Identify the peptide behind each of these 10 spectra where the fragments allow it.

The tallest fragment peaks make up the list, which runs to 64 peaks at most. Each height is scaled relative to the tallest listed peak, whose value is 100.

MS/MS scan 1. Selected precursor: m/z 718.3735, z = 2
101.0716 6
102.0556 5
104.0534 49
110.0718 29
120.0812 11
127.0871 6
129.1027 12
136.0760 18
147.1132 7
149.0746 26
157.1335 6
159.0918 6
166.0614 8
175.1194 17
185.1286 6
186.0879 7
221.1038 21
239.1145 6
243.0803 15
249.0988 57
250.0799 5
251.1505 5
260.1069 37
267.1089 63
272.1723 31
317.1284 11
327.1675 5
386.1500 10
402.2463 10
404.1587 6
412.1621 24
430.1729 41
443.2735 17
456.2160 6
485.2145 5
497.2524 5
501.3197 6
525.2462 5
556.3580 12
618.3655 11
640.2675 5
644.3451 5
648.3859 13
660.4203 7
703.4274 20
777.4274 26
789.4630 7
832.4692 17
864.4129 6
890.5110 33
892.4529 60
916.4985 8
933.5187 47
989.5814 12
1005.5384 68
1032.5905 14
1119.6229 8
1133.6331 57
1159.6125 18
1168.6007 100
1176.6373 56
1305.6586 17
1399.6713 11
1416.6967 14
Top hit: MQGSVTEFLK[+43.0058]PR
Match confidence: 0.90
Intensity explained: 34% | Cleavages seen: 10 of 11 | Residues whose order the peaks leave open: M1-Q2
Annotation: {"y10": 1176.6373, "immonium M": 104.0534, "y7": 933.5187, "b2": 260.1069, "y2": 272.1723, "y5": 703.4274, "y10-NH3": 1159.6125, "y6": 832.4692, "y1": 175.1194, "y3": 443.2735, "b2-NH3": 243.0803, "y8": 1032.5905, "y4": 556.3580, "immonium F": 120.0812, "b3": 317.1284, "b4-H2O": 386.1500, "y9": 1119.6229, "y7-NH3": 916.4985, "b4": 404.1587, "immonium Q": 101.0716, "b5-H2O": 485.2145, "immonium E": 102.0556, "y11-NH3++": 644.3451}

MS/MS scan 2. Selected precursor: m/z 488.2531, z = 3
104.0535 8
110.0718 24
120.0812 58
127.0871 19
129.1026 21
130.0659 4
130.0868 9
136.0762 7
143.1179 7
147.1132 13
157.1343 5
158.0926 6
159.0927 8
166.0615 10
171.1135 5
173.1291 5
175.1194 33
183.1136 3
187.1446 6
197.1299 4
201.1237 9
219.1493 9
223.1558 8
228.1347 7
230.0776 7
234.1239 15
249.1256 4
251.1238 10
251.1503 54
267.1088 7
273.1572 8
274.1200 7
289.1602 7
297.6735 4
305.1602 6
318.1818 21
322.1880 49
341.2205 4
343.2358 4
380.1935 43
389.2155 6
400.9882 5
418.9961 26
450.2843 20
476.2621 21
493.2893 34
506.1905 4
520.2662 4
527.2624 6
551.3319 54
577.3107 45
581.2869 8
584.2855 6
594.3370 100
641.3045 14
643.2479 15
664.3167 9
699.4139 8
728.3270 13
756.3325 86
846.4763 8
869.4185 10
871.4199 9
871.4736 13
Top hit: LHEFGGDITK[+43.0058]FR
Match confidence: 0.90
Intensity explained: 60% | Cleavages seen: 10 of 11 | Residues whose order the peaks leave open: L1-H2
Annotation: {"y4": 594.3370, "b7": 756.3325, "immonium F": 120.0812, "b2": 251.1503, "y2": 322.1880, "y4-NH3": 577.3107, "b3": 380.1935, "y3": 493.2893, "y1": 175.1194, "immonium H": 110.0718, "y3-NH3": 476.2621, "b6": 641.3045, "b8": 869.4185, "a2": 223.1558, "internal-TK[+43.0058]": 273.1572, "internal-HE": 267.1088, "y4-NH3++": 289.1602, "internal-GGD": 230.0776, "b4": 527.2624, "y2-NH3": 305.1602, "b5": 584.2855, "y1-NH3": 158.0926, "y4++": 297.6735}

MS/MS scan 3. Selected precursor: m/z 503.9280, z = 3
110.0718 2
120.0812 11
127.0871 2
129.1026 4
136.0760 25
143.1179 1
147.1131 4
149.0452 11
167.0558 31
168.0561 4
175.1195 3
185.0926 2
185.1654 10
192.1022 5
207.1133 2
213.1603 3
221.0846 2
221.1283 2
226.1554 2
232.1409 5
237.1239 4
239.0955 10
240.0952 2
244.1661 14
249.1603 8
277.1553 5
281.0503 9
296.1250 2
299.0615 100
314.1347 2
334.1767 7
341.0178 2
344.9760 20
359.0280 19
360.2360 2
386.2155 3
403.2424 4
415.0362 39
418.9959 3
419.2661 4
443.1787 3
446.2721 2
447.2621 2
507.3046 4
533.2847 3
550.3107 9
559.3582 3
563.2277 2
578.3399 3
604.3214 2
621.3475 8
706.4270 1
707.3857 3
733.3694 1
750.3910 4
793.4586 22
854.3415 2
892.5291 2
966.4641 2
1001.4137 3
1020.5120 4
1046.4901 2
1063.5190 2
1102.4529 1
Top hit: YLGLPSEEAFK[+43.0058]GR
Match confidence: 0.90
Intensity explained: 24% | Cleavages seen: 10 of 12 | Residues whose order the peaks leave open: Y1-L2, S6-E7
Annotation: {"immonium Y": 136.0760, "immonium F": 120.0812, "y4": 550.3107, "a2": 249.1603, "y5": 621.3475, "b3": 334.1767, "y2": 232.1409, "b2": 277.1553, "y6": 750.3910, "y3": 403.2424, "a4": 419.2661, "y1": 175.1195, "y3-NH3": 386.2155, "y4-NH3": 533.2847, "internal-PSEE": 443.1787, "b4": 447.2621, "y9": 1063.5190, "y5-NH3": 604.3214, "y9-NH3": 1046.4901, "y8": 966.4641, "internal-PSE-H2O": 296.1250, "internal-PSE": 314.1347, "y6-NH3": 733.3694}

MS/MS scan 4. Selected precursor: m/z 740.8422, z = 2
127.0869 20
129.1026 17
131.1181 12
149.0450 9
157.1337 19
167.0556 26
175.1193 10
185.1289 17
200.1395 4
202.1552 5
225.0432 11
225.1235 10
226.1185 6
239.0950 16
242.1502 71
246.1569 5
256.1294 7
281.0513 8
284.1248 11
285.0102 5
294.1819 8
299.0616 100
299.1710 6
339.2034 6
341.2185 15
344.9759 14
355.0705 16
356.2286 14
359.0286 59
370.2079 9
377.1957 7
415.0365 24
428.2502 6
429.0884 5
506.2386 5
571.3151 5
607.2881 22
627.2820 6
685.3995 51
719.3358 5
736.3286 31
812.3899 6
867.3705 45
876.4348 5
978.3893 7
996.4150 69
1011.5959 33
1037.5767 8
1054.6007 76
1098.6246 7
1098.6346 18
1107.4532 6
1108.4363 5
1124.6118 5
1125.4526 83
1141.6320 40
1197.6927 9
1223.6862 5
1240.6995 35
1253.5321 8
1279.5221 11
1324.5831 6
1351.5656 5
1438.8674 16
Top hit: IAK[+43.0058]EEMETEMAR
Match confidence: 0.85
Intensity explained: 29% | Cleavages seen: 10 of 11 | Residues whose order the peaks leave open: I1-A2
Annotation: {"y9": 1125.4526, "y8": 996.4150, "y7": 867.3705, "y6": 736.3286, "y5": 607.2881, "a2": 157.1337, "b2": 185.1289, "b3": 356.2286, "y10-NH3": 1279.5221, "y1": 175.1193, "y3": 377.1957, "b3-NH3": 339.2034, "y9-H2O": 1107.4532, "y4": 506.2386, "y9-NH3": 1108.4363, "y2": 246.1569}

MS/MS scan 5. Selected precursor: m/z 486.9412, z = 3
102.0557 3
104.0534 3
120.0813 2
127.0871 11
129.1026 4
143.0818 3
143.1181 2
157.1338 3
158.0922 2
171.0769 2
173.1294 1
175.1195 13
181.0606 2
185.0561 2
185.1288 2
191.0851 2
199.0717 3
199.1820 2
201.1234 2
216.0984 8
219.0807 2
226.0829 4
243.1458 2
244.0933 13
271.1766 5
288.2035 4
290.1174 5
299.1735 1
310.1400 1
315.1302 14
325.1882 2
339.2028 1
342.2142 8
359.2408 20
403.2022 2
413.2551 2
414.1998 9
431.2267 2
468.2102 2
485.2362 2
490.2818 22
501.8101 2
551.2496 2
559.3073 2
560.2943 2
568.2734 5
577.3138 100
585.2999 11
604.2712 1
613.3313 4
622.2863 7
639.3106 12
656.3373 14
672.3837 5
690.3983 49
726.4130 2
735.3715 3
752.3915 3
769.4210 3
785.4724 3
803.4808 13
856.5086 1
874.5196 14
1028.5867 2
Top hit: NEAVK[+43.0058]ALLSMAIR
Match confidence: 0.90
Intensity explained: 84% | Cleavages seen: 11 of 12 | Residues whose order the peaks leave open: N1-E2
Annotation: {"y5": 577.3138, "y6": 690.3983, "y4": 490.2818, "y3": 359.2408, "b6": 656.3373, "y8": 874.5196, "b3": 315.1302, "y7": 803.4808, "b2": 244.0933, "y1": 175.1195, "b6-NH3": 639.3106, "b5": 585.2999, "b4": 414.1998, "a2": 216.0984, "y3-NH3": 342.2142, "y6-H2O": 672.3837, "y2-NH3": 271.1766, "b5-NH3": 568.2734, "internal-SMA": 290.1174, "b2-H2O": 226.0829, "y2": 288.2035, "y7-H2O": 785.4724, "b7": 769.4210, "b7-NH3": 752.3915, "immonium M": 104.0534, "internal-AL-CO": 157.1338, "immonium E": 102.0557, "internal-SM": 219.0807, "internal-AL": 185.1288, "internal-SM-CO": 191.0851, "internal-LS": 201.1234, "internal-LSMA": 403.2022, "y5-H2O": 559.3073, "y9-NH3": 1028.5867, "internal-K[+43.0058]A": 243.1458, "y1-NH3": 158.0922, "internal-LS-CO": 173.1294, "y8-H2O": 856.5086}

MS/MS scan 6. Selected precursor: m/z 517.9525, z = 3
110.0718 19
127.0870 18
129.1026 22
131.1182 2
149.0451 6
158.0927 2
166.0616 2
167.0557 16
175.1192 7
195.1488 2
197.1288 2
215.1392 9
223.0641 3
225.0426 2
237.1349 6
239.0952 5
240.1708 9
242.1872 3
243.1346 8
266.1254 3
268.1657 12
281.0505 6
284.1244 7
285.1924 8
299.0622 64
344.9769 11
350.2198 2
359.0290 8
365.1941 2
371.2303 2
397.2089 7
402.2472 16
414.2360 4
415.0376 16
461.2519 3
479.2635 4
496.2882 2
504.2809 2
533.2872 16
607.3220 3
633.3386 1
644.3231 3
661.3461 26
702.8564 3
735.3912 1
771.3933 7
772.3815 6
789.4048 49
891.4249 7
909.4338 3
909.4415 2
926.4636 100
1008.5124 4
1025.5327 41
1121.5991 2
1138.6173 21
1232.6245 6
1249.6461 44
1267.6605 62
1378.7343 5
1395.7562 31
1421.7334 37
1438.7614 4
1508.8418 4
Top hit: LK[+43.0058]EIVHQQMGGLR
Match confidence: 0.90
Intensity explained: 65% | Cleavages seen: 10 of 12 | Residues whose order the peaks leave open: G10-L12
Annotation: {"y8": 926.4636, "y11": 1267.6605, "y7": 789.4048, "y11-H2O": 1249.6461, "y9": 1025.5327, "y12-NH3": 1421.7334, "y6": 661.3461, "y10": 1138.6173, "immonium H": 110.0718, "y4": 402.2472, "y5": 533.2872, "b2-NH3": 268.1657, "internal-EI-CO": 215.1392, "internal-EI": 243.1346, "b2": 285.1924, "b3-NH3": 397.2089, "y1": 175.1192, "internal-VH": 237.1349, "y7-NH3": 772.3815, "y9-NH3": 1008.5124, "internal-EIVH": 479.2635, "y12": 1438.7614, "b3": 414.2360, "y6-NH3": 644.3231, "internal-HQ": 266.1254, "y8-NH3": 909.4338, "y1-NH3": 158.0927, "internal-VHQ": 365.1941, "internal-IVH": 350.2198, "y10-NH3": 1121.5991}

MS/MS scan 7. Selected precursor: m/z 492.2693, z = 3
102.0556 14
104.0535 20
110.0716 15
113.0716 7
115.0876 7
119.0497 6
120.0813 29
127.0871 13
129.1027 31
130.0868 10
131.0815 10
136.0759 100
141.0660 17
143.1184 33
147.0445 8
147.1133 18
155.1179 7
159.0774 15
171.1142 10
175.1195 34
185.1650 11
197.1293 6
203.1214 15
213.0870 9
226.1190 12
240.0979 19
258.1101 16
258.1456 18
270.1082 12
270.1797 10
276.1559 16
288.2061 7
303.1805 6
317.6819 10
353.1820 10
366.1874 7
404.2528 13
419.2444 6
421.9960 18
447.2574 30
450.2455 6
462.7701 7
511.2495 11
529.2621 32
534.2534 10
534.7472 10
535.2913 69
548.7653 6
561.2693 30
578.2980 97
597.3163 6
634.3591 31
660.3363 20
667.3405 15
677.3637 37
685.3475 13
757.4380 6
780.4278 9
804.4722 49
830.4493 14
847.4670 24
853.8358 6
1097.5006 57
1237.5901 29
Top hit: GTEQLVGLVMK[+43.0058]EK
Match confidence: 0.90
Intensity explained: 42% | Cleavages seen: 9 of 12 | Residues whose order the peaks leave open: G1-T2, E3-L5
Annotation: {"y4": 578.2980, "y5": 677.3637, "b5": 529.2621, "y1-H2O": 129.1027, "y3": 447.2574, "y4-NH3": 561.2693, "y7": 847.4670, "immonium M": 104.0535, "y5-NH3": 660.3363, "y2-H2O": 258.1456, "y1": 147.1133, "b2-H2O": 141.0660, "y2": 276.1559, "b7-H2O": 667.3405, "b2": 159.0774, "immonium E": 102.0556, "y7-NH3": 830.4493, "b7": 685.3475, "b3-H2O": 270.1082, "b5-H2O": 511.2495, "y1-NH3": 130.0868, "internal-LVG": 270.1797, "a2": 131.0815, "b8-H2O": 780.4278}

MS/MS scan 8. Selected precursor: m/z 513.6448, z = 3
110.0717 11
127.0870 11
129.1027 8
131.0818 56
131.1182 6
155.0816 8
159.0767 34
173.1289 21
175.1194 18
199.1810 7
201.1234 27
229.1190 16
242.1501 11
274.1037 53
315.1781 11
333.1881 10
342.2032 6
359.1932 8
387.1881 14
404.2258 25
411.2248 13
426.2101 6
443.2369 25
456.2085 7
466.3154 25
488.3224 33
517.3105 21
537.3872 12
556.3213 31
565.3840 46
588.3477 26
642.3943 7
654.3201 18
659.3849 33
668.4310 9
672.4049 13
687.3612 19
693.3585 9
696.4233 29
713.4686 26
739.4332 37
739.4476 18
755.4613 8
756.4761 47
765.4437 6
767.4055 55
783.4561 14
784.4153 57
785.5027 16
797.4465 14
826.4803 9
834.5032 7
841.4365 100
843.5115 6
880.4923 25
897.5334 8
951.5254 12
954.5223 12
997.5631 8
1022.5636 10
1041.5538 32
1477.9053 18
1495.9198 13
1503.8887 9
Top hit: RPLVVMSPK[+43.0058]SLLR
Match confidence: 0.90
Intensity explained: 22% | Cleavages seen: 6 of 12 | Residues whose order the peaks leave open: R1-V4, P8-K9, S10-L12
Annotation: {"y6": 756.4761, "b5": 565.3840, "y4": 488.3224, "b6": 696.4233, "b4": 466.3154, "y1": 175.1194, "y6-NH3": 739.4476, "b7": 783.4561, "a5": 537.3872, "a6": 668.4310, "y7-NH3": 826.4803, "a7": 755.4613, "y5-NH3": 642.3943, "b7-H2O": 765.4437, "y7": 843.5115}

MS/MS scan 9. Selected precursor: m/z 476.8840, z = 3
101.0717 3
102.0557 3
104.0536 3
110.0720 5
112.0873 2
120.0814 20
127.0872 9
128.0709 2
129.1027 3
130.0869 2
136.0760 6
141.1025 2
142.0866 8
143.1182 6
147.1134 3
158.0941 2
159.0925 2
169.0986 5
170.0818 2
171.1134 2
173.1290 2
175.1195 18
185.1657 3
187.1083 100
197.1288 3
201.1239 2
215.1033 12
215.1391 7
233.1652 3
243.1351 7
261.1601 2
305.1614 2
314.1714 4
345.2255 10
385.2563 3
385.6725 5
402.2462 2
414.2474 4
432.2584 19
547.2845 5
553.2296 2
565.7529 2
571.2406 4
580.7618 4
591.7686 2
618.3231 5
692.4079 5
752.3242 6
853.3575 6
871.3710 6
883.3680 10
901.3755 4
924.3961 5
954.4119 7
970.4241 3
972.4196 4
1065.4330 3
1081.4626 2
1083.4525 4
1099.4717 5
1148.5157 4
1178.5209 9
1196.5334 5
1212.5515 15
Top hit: DVLEAMQADSGIR, carrying an aluminium ion in place of three protons (+23.958 Da) at an undetermined site
Match confidence: 0.90
Annotation: {"a2": 187.1083, "y4": 432.2584, "y1": 175.1195, "b2": 215.1033, "y3": 345.2255, "y8-H2O": 883.3680, "y9-H2O": 954.4119, "internal-LE-CO": 215.1391, "internal-LE": 243.1351, "y7-H2O": 752.3242, "internal-GI-CO": 143.1182, "y11-H2O": 1196.5334, "y7++": 385.6725, "y9": 972.4196, "y8": 901.3755, "y5": 571.2406, "y10-H2O": 1083.4525, "y4-H2O": 414.2474, "internal-LEA": 314.1714, "immonium M": 104.0536, "immonium E": 102.0557, "immonium Q": 101.0717, "internal-GI": 171.1134, "y1-NH3": 158.0941, "y5-H2O": 553.2296, "immonium R-NH3": 112.0873}

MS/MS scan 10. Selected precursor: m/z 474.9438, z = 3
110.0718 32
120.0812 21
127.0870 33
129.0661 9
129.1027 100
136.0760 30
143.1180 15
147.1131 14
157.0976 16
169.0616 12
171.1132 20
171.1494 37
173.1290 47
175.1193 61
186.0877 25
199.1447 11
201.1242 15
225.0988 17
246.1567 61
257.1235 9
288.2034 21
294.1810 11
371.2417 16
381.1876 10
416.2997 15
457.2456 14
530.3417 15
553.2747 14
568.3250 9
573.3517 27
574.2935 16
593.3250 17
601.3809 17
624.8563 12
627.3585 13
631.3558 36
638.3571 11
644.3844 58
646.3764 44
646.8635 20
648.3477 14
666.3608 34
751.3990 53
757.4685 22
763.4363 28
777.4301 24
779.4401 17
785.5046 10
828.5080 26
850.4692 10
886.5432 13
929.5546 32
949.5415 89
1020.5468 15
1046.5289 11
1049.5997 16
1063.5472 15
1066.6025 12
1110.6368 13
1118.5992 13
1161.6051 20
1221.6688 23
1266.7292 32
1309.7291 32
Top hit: LGVSHTAIANK[+43.0058]LR
Match confidence: 0.80
Annotation: {"y1": 175.1193, "y5": 644.3844, "b7": 666.3608, "y8": 929.5546, "y12": 1309.7291, "immonium H": 110.0718, "y4": 573.3517, "y7": 828.5080, "y6": 757.4685, "y2": 288.2034, "b2": 171.1132, "y12-NH3++": 646.8635, "b8": 779.4401, "y9-NH3": 1049.5997, "a2": 143.1180, "b7-H2O": 648.3477, "y5-NH3": 627.3585, "b11-NH3": 1118.5992, "b12++": 624.8563, "y9": 1066.6025, "b9": 850.4692, "internal-GVSH": 381.1876}

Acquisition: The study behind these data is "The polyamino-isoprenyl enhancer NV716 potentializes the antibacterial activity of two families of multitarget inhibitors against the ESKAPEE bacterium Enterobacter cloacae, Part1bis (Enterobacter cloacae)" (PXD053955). The sample was obtained from Enterobacter cloacae. The protease used was trypsin. Instrument | Q Exactive Plus. These are deconvoluted peaks, so an ion of higher charge, the precursor included, can appear at its 1+ m/z.